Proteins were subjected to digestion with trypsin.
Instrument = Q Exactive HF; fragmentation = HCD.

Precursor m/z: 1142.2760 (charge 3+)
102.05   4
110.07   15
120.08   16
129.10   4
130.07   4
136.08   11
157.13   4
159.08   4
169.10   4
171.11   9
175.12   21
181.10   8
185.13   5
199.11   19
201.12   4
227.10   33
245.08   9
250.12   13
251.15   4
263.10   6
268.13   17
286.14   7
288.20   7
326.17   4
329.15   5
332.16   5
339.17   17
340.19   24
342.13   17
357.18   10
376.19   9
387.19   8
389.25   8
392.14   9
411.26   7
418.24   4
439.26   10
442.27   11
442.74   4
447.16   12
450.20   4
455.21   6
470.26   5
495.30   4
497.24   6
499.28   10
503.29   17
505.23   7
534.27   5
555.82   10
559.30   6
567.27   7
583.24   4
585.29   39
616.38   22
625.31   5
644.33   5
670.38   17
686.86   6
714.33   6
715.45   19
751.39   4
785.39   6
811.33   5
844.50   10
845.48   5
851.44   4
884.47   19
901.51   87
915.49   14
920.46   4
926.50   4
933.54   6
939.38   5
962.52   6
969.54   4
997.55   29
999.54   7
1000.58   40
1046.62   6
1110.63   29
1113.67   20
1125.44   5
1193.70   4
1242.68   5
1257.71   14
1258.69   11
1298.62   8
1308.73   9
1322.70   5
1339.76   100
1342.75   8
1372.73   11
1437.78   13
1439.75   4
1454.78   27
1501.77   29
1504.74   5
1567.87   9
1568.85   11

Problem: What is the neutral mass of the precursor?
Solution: 3423.806 Da, the result of (m/z minus 1.00728) times 3.

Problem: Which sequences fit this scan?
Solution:
#1 ALAM(+15.99)RPEVILFDEPTSALDPELVGEVLNTIR | almost certain

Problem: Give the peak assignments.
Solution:
mz,ion
1339.76,y12
901.51,y8
1000.58,y9
585.29,internal-PTSALD
227.10,internal-PE
997.55,b9
1501.77,b13
1110.63,b10
1454.78,y13
340.19,internal-PEL
616.38,y5
175.12,y1
1113.67,y10
884.47,b8
715.45,y6
199.11,internal-PT
268.13,internal-PTS-H2O
342.13,internal-DEP
503.29,y4
670.38,y12 2+
120.08,imm(F)
1257.71,b11
1437.78,y13-NH3
1372.73,b12
439.26,internal-PEVI
844.50,y7
357.18,internal-PTSA
499.28,b9 2+
555.82,b10 2+
1567.87,y14
1308.73,b12-CH4SO
171.11,internal-PT-CO
245.08,internal-DE
392.14,internal-FDE
376.19,internal-LFD
387.19,internal-SALD
181.10,internal-PT-H2O
389.25,y3
286.14,internal-PTS
505.23,internal-LFDE
288.20,y2
559.30,b5
785.39,b7
686.86,b12 2+
455.21,internal-LDPE
263.10,internal-FD
962.52,y18 2+
185.13,b2
470.26,internal-PTSAL
751.39,b13 2+
102.05,imm(E)
326.17,internal-PEV
157.13,a2
159.08,internal-SA
442.74,b8 2+
1193.70,b11-CH4SO
495.30,b5-CH4SO
920.46,b17-H2O 2+

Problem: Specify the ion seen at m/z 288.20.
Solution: The peak at m/z 288.20 is assigned to y2, which represents the last 2 residues (IR), charge 1+.

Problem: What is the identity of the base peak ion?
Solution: The peak at m/z 1339.76 is assigned to y12, which represents the last 12 residues (PELVGEVLNTIR), charge 1+.

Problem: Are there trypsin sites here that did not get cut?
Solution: Count: 0.